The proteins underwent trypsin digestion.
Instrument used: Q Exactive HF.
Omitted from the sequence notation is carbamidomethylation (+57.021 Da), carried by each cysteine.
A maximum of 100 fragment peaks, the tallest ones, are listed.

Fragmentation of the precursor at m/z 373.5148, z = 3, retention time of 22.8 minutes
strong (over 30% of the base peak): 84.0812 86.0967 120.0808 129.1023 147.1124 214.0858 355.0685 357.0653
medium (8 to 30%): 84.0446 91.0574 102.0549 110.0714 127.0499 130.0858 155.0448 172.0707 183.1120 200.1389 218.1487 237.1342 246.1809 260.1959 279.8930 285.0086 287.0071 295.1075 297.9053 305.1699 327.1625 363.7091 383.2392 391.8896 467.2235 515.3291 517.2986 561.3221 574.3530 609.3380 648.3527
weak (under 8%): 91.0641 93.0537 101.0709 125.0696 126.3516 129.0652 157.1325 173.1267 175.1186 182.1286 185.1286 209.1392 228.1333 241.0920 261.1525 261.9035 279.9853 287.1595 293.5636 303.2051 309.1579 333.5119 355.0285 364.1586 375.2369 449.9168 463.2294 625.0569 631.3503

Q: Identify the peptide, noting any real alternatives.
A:
  FM[Oxidation]TNPEHVK: high, 99%

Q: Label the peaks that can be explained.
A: y1 147.1124; y2 246.1809; y3 383.2392; y5 609.3380; y5^2 305.1699; b2 295.1075; y1-H2O 129.1023; y1-NH3 130.0858; internal-PEH 364.1586; internal-PEHV 463.2294; E-H2O immonium 84.0446; K-NH3 immonium 84.0812; E immonium 102.0549; H immonium 110.0714; F immonium 120.0808

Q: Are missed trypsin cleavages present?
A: There are none.

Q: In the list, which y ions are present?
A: y1, y2, y3 and y5.

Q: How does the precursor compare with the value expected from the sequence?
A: The expected m/z is 373.5148, making the error -0.1 ppm.

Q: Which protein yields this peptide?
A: DEAD-box ATP-dependent RNA helicase CshA (cshA, A0ABM5M4I0), residues 197 to 205.